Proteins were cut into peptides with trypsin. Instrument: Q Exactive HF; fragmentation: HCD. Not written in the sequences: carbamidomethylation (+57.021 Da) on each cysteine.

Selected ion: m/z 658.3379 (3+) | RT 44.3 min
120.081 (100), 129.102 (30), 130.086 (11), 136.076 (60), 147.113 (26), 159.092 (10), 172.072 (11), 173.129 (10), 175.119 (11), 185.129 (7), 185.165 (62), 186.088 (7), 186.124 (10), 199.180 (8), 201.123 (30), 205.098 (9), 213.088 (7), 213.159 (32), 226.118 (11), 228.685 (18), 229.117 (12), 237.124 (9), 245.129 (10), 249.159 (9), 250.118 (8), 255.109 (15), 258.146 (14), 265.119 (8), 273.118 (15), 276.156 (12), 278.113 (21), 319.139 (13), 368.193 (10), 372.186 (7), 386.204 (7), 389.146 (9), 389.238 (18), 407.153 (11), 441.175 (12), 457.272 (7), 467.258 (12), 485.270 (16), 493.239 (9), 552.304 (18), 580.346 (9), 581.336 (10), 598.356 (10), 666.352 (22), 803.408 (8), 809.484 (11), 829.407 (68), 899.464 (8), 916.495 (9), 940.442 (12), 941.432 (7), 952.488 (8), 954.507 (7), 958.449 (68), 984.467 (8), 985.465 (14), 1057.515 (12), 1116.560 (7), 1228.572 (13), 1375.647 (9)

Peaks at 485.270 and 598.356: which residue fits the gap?
The gap equals 113.086 and corresponds to leucine or isoleucine (L/I), which has a residue mass of 113.084.

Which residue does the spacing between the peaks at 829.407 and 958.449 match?
For a gap of 129.042, the match is glutamate (E), with residue mass 129.043.

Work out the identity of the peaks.
147.113  y1 +K
276.156  y2 +E
389.238  y3 +L
552.304  y4 +Y
666.352  y5 +N
829.407  y6 +Y
958.449  y7 +E
1057.515  y8 +V
1228.572  y10 +GN
1375.647  y11 +F
213.159  b2 +IV
485.270  b5 +ANS
598.356  b6 +I
916.495  b9 +FGN
129.102  y1-H2O
130.086  y1-NH3
258.146  y2-H2O
940.442  y7-H2O
941.432  y7-NH3
467.258  b5-H2O
580.346  b6-H2O
581.336  b6-NH3
899.464  b9-NH3
185.165  a2
457.272  a5
172.072  int(GN)
173.129  int(SI-CO)
186.088  int(AN)
201.123  int(SI)
205.098  int(FG)
229.117  int(VE)
250.118  int(YN-CO)
255.109  int(ANS-H2O)
273.118  int(ANS)
278.113  int(YN)
319.139  int(FGN)
372.186  int(VANS)
386.204  int(ANSI)
389.146  int(EYN-H2O)
407.153  int(EYN)
441.175  int(YNY)
120.081  imm F
136.076  imm Y

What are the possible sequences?
1. IVANSIFGNVEYNYLEK (99%)